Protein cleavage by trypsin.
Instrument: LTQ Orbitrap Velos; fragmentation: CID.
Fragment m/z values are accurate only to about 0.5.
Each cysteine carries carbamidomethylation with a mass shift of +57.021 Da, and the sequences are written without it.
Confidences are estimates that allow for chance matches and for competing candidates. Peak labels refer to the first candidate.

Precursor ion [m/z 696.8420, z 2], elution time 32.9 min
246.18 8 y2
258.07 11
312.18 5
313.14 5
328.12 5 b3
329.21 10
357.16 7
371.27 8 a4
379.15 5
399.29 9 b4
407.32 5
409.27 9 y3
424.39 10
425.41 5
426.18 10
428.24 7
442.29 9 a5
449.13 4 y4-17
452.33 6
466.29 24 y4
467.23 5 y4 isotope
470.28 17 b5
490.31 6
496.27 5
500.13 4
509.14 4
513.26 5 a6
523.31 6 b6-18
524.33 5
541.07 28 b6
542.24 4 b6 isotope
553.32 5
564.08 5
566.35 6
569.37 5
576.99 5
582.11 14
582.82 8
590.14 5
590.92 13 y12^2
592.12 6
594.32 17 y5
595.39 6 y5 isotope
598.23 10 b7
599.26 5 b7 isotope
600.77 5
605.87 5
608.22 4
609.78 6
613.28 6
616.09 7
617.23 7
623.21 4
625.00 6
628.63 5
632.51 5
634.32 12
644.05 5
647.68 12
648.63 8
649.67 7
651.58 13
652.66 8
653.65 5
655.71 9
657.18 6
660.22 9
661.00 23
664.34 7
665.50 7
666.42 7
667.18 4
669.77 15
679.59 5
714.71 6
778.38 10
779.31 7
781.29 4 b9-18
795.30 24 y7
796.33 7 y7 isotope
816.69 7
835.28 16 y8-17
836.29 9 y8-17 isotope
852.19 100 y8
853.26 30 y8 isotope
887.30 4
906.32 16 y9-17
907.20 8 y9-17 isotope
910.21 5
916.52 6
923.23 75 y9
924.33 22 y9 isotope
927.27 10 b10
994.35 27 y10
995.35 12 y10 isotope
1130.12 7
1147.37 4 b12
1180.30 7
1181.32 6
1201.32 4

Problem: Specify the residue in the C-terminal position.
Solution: Arginine, R.

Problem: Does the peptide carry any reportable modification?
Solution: No, none.

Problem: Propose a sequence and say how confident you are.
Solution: VLDAAAGNSQGYAR
Confidence: 99%
Could also be: none

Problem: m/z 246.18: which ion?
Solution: The m/z 246.18 peak is y2, meaning the last 2 residues (AR), charge 1+.

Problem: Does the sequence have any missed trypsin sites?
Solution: Count: 0.

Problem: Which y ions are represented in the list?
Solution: y2, y3, y4, y5, y7, y8, y9, y10 and y12.

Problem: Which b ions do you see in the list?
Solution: b3, b4, b5, b6, b7, b10 and b12.